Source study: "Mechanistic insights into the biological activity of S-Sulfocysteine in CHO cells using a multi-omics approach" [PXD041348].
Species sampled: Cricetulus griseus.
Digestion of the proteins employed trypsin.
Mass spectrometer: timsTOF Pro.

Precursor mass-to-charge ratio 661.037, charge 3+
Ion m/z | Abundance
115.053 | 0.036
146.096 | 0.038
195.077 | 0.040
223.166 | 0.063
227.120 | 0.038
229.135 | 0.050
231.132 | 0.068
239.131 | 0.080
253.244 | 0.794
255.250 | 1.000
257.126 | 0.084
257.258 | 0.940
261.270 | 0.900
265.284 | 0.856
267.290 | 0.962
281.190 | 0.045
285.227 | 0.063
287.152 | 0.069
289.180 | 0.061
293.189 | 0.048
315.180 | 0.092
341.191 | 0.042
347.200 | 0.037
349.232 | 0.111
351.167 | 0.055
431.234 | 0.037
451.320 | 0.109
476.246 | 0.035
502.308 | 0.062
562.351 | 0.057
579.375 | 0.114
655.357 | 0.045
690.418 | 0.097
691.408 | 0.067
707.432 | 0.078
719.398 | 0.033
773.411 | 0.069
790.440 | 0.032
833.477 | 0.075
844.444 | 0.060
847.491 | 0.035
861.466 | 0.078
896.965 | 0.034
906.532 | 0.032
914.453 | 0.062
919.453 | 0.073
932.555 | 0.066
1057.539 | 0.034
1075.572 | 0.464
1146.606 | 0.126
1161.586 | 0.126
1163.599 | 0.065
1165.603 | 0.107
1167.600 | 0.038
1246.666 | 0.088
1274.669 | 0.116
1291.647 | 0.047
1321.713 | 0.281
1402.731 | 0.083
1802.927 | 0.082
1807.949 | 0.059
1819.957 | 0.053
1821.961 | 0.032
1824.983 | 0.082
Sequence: (tmtpro)-REEAAVDAQQQK(tmtpro) 0.99
Modified residues: a TMTpro tag on the N-terminus and a TMTpro tag on K12
Molecular formula: C71[13C]14H143N21[15N]4O28
Calculated monoisotopic mass: 1980.0885 Da
Bond coverage: 8 of 11
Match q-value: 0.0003
From protein: Plectin (LOC113834516, A0A8C2MMF7)
Residues: 1549-1560
Protein's organism: Cricetulus griseus
Measured neutral mass: 1980.089 Da
Order not shown by the fragments: R1-E3, V6-D7
Fragment matches:
b5^2	431.234
y1	451.320
y2-NH3	562.351
y2	579.375
parent-NH3^3	655.357
y3-NH3	690.418
a3	691.408
y3	707.432
b3	719.398
b4-NH3	773.411
b4	790.440
a5	833.477
b5-NH3	844.444
b5	861.466
y5	906.532
b7-H2O	1057.539
b7	1075.572
b8	1146.606
a9	1246.666
b9	1274.669
b10	1402.731